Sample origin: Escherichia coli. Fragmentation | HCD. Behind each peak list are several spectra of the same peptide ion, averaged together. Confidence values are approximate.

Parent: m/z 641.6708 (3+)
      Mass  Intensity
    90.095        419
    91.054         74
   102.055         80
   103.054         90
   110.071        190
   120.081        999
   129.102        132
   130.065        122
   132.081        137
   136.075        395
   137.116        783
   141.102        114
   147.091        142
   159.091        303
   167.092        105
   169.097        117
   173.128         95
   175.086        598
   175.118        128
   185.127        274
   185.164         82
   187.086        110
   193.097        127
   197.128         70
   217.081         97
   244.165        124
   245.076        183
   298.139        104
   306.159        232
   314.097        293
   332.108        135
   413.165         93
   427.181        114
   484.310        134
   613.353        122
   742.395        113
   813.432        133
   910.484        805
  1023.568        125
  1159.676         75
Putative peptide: FWDESVK[Label:13C(6)15N(2)]IPAEEVTVR[Label:13C(6)15N(4)] - 0.99
Molecular formula: C75[13C]12H133N15[15N]6O27 | Bond coverage: 8 of 15 | Organism: Escherichia coli | Order not fixed by the main ion series: F1-V6, V13-V15
Identified fragments: {"120.081": "Imm-F", "910.484": "y8", "159.091": "Imm-W", "314.097": "internal DES-H2O", "185.127": "y1", "306.159": "a2", "332.108": "internal DES", "484.310": "y4", "813.432": "y7", "1023.568": "y9", "613.353": "y5", "427.181": "internal PAEE", "742.395": "y6", "298.139": "internal PAE", "102.055": "Imm-E", "1159.676": "y10"}